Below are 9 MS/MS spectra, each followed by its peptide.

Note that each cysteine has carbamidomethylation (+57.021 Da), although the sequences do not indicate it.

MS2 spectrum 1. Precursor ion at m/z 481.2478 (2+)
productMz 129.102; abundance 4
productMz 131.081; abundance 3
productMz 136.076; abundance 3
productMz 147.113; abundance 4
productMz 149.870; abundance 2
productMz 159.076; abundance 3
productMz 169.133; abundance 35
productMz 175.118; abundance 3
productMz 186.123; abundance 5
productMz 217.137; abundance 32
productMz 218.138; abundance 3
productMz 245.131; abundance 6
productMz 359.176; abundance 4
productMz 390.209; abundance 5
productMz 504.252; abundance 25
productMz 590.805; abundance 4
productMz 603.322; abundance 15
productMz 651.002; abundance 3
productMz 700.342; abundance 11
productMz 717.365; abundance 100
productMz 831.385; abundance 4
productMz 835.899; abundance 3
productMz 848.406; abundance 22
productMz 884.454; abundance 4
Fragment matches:
175.118 → y1
390.209 → y4
504.252 → y5
603.322 → y6
717.365 → y7
848.406 → y8
245.131 → b2
359.176 → b3
700.342 → y7-NH3
831.385 → y8-NH3
217.137 → a2
218.138 → a2 isotope
Peptide: LMNVNSGAR (confidence 0.99)
Formula: C38H68N14O13S | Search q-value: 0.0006 | Neutral mass: 960.481 Da

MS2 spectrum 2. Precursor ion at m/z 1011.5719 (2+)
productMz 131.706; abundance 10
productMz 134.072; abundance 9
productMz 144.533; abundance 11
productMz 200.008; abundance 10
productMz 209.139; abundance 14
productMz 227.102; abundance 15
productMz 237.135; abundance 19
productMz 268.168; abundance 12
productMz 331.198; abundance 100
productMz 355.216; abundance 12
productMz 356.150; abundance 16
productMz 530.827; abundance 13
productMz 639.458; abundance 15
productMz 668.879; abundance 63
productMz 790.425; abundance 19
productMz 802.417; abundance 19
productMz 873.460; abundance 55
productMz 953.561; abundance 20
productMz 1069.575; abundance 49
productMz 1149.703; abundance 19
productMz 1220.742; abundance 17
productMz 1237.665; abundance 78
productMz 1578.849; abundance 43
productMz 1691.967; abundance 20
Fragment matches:
331.198 → y3
953.561 → y9
1149.703 → y11
1220.742 → y12
237.135 → b2
802.417 → b7
873.460 → b8
1069.575 → b10
1237.665 → b12
668.879 → b13 2+
1578.849 → b15
1691.967 → b16
209.139 → a2
268.168 → internal APV
Peptide: HVIDSHIAPVPAVLEIPSK (confidence 0.90)
Formula: C93H152N24O26 | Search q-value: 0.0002 | Neutral mass: 2021.129 Da

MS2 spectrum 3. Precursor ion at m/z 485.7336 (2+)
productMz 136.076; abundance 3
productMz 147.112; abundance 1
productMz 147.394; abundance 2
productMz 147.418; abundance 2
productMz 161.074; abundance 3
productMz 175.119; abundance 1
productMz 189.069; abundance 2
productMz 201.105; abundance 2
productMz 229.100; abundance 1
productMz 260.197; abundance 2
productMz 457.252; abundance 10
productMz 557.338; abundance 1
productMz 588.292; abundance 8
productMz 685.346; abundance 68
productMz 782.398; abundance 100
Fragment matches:
175.119 → y1
457.252 → y5
588.292 → y6
685.346 → y7
782.398 → y8
189.069 → b2
161.074 → a2
201.105 → internal MP-CO
229.100 → internal MP
Peptide: GMPPMGPAGR (confidence 0.99)
Formula: C40H67N13O11S2 | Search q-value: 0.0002 | Neutral mass: 969.453 Da

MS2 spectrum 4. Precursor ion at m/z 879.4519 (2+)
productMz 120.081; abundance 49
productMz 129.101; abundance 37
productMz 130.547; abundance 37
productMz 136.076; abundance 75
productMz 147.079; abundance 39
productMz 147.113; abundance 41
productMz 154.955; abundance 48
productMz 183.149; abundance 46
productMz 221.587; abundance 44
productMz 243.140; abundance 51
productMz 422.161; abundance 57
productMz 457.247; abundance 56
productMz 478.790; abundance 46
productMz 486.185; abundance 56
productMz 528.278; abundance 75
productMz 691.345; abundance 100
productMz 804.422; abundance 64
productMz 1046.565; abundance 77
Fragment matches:
147.113 → y1
457.247 → y3
528.278 → y4
691.345 → y5
804.422 → y6
1046.565 → y8
129.101 → y1-H2O
183.149 → a2
486.185 → internal PSDAD
120.081 → F immonium
136.076 → Y immonium
Peptide: LPSDADLLELYAYFK (confidence 0.90)
Formula: C84H124N16O25 | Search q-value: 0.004 | Neutral mass: 1756.889 Da

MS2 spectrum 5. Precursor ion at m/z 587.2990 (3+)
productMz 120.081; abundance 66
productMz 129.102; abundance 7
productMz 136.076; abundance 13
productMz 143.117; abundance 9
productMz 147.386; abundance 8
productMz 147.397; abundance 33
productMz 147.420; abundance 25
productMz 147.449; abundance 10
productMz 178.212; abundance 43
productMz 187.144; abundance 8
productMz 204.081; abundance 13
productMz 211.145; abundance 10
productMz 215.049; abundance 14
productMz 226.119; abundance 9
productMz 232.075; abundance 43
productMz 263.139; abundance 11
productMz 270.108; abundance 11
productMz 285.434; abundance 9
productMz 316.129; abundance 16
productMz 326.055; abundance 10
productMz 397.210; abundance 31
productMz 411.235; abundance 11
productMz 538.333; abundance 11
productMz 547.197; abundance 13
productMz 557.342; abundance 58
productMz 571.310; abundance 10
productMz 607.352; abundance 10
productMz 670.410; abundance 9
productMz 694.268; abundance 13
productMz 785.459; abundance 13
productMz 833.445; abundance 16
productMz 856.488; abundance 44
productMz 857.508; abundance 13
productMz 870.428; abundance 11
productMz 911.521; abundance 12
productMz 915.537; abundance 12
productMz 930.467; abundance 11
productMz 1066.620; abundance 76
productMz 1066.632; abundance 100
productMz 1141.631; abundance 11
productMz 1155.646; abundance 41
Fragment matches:
557.342 → y5
785.459 → y7
856.488 → y8
1066.620 → y10
607.352 → y11 2+
232.075 → b2
547.197 → b4
694.268 → b5
129.102 → y1-H2O
204.081 → a2
397.210 → internal PLAD
411.235 → internal PANK
120.081 → F immonium
Peptide: ACEWFPLADLPANKK (confidence 0.90)
Formula: C81H122N20O22S | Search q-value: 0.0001 | Neutral mass: 1758.875 Da

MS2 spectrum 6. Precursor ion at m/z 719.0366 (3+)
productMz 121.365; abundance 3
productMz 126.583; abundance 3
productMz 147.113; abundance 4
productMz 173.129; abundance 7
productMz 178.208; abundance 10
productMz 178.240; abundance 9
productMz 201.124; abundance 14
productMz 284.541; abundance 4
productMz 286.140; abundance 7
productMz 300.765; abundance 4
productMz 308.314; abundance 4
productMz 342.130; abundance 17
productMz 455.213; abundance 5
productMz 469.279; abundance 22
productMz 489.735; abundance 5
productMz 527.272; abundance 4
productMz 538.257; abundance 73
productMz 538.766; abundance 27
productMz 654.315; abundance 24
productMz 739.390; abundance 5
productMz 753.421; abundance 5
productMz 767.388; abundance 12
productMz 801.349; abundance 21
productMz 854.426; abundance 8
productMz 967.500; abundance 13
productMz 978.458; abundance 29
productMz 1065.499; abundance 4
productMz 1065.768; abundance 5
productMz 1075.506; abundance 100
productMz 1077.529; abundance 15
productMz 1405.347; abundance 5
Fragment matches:
147.113 → y1
978.458 → y9
489.735 → y9 2+
1075.506 → y10
538.257 → y10 2+
201.124 → b2
854.426 → b8
967.500 → b9
173.129 → a2
342.130 → internal PED
455.213 → internal PEDL
Peptide: VTPEDLQALLPPTTASMDQK (confidence 0.90)
Formula: C93H155N23O33S | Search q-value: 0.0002 | Neutral mass: 2154.088 Da

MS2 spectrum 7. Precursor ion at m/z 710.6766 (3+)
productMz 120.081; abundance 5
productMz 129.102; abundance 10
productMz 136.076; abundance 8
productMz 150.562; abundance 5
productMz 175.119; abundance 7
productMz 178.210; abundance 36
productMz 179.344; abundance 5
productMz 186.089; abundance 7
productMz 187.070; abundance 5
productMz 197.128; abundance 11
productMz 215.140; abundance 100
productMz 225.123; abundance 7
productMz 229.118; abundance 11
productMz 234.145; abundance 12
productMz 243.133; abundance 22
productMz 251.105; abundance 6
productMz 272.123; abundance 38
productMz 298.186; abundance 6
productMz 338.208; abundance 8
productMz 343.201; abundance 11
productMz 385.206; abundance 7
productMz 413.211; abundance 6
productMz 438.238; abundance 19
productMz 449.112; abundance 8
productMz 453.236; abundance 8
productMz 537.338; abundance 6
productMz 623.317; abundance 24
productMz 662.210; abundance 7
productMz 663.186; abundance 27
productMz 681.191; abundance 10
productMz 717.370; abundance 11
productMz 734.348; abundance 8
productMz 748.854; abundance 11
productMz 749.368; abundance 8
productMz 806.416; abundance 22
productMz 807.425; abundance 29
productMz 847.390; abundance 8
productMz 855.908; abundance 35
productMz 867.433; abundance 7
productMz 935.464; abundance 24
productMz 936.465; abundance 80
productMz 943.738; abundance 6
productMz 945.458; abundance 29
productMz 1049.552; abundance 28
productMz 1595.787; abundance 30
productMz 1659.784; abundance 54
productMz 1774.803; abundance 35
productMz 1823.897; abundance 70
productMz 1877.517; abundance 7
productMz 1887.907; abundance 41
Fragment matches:
234.145 → y2
438.238 → y4
623.317 → y6
748.854 → y13 2+
1659.784 → y14
1774.803 → y15
1887.907 → y16
243.133 → b2
129.102 → y1-H2O
734.348 → y7-NH3
1595.787 → y14-CH4SO
1823.897 → y16-CH4SO
225.123 → b2-H2O
338.208 → b3-H2O
453.236 → b4-H2O
215.140 → a2
120.081 → F immonium
136.076 → Y immonium
Peptide: EILDYAM[+15.9949]REELQGQGFSK (confidence 0.90)
Formula: C92H144N24O32S | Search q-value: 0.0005 | Neutral mass: 2129.008 Da

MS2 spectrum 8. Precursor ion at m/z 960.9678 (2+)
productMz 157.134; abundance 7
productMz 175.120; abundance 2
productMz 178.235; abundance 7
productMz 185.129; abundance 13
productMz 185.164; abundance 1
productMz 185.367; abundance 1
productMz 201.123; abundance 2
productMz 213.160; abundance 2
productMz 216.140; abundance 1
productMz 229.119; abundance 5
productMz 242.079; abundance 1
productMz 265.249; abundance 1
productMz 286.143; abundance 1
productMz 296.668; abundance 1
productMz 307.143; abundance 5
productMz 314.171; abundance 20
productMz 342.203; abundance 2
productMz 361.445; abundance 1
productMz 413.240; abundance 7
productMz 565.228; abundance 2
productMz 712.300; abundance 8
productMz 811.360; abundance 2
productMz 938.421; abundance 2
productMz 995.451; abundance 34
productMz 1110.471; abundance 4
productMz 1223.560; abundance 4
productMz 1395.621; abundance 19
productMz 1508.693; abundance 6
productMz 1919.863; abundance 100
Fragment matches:
307.143 → y2
565.228 → y4
712.300 → y5
811.360 → y6
995.451 → y8
1110.471 → y9
1223.560 → y10
1395.621 → y12
1508.693 → y13
185.129 → b2
314.171 → b3
413.240 → b4
157.134 → a2
185.164 → internal VL-CO
201.123 → internal EV-CO
213.160 → internal VL
229.119 → internal EV
342.203 → internal LEV
Peptide: ALEVLGDLDPSVFEECK (confidence 0.99)
Formula: C84H133N19O30S | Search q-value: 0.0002 | Neutral mass: 1919.921 Da

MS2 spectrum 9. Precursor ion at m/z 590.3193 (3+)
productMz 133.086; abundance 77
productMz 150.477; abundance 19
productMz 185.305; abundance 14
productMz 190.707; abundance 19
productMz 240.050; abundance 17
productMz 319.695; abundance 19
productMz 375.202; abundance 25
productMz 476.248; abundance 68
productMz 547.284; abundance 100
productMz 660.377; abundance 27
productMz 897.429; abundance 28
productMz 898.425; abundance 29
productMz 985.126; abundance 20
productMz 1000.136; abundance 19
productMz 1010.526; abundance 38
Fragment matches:
476.248 → y6
547.284 → y7
660.377 → y8
897.429 → b8
1010.526 → b9
898.425 → b8 isotope
Peptide: AAEHFMPLIVIAGAGGSK (confidence 0.90)
Formula: C80H129N21O22S | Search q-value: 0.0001 | Neutral mass: 1767.936 Da

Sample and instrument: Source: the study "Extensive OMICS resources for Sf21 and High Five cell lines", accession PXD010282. Species in the dataset: Spodoptera frugiperda and Trichoplusia ni. The peptides result from digestion with trypsin. Charge deconvolution was applied to those fragments whose charge was readable.